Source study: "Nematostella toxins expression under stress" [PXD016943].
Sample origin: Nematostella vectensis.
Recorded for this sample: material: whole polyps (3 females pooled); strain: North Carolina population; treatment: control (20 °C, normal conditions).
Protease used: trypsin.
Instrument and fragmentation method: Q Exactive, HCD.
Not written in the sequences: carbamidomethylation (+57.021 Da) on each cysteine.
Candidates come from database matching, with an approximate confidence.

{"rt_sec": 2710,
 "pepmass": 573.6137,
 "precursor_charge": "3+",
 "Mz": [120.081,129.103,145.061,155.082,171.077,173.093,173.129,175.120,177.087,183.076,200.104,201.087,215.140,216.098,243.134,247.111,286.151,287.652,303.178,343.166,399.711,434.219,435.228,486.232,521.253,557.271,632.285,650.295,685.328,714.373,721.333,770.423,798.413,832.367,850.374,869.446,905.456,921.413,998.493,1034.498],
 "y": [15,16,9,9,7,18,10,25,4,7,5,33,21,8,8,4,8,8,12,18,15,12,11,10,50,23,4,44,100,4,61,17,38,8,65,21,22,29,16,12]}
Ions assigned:
175.12	y1+ +R
303.18	y2+ +Q
434.22	y3+ +M
521.25	y4+ +S
650.30	y5+ +E
721.33	y6+ +A
850.37	y7+ +E
921.41	y8+ +A
1034.50	y9+ +L
486.23	b4+
557.27	b5+ +A
685.33	b6+ +Q
343.17	b6++
798.41	b7+ +L
399.71	b7++
869.45	b8+ +A
435.23	b8++
998.49	b9+ +E
286.15	y2-NH3+
632.29	y5-H2O+
832.37	y7-H2O+
770.42	a7+
173.09	internal-EA-CO
183.08	internal-EA-H2O
200.10	internal-AQ
201.09	internal-EA
Matches:
1. AREEAQLAEAESMQR 99%
Chemical formula: C68H115N23O27S; Calculated mass: 1717.8053 Da; Error: +8.1 ppm; Intensity explained: 82%; Bonds covered: 11 of 14; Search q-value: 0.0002; Measured neutral mass: 1717.819 Da; Residues the ladder does not order: A1-E4